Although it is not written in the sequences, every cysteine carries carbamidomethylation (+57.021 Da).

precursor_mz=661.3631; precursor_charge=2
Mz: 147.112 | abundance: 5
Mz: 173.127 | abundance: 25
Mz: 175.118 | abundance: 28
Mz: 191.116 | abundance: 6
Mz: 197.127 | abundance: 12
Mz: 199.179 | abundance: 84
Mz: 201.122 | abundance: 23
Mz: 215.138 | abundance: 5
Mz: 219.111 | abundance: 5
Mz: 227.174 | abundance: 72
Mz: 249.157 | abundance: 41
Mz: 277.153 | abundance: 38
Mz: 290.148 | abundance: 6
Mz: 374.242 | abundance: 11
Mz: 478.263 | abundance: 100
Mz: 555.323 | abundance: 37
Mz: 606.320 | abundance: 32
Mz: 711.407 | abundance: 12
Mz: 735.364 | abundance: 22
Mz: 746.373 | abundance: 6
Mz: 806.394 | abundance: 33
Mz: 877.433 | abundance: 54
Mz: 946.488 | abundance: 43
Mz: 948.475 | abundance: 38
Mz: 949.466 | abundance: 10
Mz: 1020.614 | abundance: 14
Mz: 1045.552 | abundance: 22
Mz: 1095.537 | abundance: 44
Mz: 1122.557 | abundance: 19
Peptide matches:
1) ILFAAAEGAPFSK | 0.99
Modifications: none
Calculated monoisotopic mass: 1320.7078 Da
Cleavages seen: 8 of 12
Order not shown by the fragments: G8-A9, P10-S12
What each peak is: 147.112 y1; 191.116 internal FA-CO; 199.179 a2; 219.111 internal FA; 227.174 b2; 290.148 internal FAA; 374.242 b3; 478.263 y4; 606.320 y6; 735.364 y7; 806.394 y8; 877.433 y9; 948.475 y10; 1095.537 y11

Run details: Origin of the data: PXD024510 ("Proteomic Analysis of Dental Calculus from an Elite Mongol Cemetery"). Sample conditions: organism: Homo sapiens; material: dental calculus (archaeological); extract: SP3 protein extraction, trypsin digest. The peptides result from digestion with trypsin. Instrument of acquisition: Q Exactive.